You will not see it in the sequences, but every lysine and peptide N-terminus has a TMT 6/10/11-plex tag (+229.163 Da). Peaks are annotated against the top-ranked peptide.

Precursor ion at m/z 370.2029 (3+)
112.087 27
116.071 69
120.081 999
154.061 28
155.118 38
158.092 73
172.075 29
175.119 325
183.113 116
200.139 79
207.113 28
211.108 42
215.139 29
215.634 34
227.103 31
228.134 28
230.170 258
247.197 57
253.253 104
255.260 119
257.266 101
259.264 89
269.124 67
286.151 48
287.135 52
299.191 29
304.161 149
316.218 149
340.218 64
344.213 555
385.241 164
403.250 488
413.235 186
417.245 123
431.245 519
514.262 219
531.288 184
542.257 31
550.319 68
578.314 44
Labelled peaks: 175.119 = y1 +R; 304.161 = y2 +E; 417.245 = y3 +L; 531.288 = y4 +N; 344.213 = b1 +N; 431.245 = b2 +S; 578.314 = b3 +F; 158.092 = y1-NH3; 286.151 = y2-H2O; 287.135 = y2-NH3; 514.262 = y4-NH3; 413.235 = b2-H2O; 316.218 = a1; 403.250 = a2; 550.319 = a3; 200.139 = int(NL-CO); 228.134 = int(NL); 112.087 = imm R-NH3; 120.081 = imm F; 230.170 = tag ion
Possible identities:
- NSFNLER, 0.50
- NSFNIER, 0.50
Mass alone cannot separate the I and L versions.

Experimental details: The sample was obtained from Lathyrus oleraceus subsp. oleraceus. Recorded for this sample: material: seed protein isolate. Enzymatic digestion was performed using trypsin. Analysis was carried out on Q Exactive.